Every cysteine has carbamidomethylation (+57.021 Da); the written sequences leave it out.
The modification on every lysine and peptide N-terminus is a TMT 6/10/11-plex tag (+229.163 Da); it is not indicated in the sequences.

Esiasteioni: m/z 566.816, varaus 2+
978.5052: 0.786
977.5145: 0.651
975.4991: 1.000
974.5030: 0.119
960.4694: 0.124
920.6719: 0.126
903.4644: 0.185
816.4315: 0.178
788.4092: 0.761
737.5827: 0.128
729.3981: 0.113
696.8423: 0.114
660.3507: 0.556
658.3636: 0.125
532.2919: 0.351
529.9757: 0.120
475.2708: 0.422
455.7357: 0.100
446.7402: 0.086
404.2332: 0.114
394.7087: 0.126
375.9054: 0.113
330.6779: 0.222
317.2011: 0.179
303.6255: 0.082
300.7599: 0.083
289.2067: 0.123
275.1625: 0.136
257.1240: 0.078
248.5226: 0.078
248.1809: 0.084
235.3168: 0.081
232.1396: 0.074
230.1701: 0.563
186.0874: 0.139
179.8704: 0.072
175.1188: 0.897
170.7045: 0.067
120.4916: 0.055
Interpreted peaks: 175.12 -> y1+, 658.36 -> y6+, 729.40 -> y7+, 816.43 -> y8+, 317.20 -> b1+, 404.23 -> b2+, 475.27 -> b3+, 532.29 -> b4+, 660.35 -> b5+, 788.41 -> b6+, 289.21 -> a1+, 186.09 -> internal GQ, 257.12 -> internal QQ, 230.17 -> intact tag
Sequences that fit: {"SSAGQQVAR": "99%"}
Elemental formula: C43[13C]4H82N15[15N]O16
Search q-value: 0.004
Protein's organism: Homo sapiens
Neutral mass: 1131.617 Da
Peptide ends: one end was not made by the enzyme

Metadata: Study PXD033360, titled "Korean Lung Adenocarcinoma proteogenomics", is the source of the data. Origin (species): Homo sapiens. Proteins were proteolysed with trypsin. Instrument = Q Exactive; fragmentation = HCD.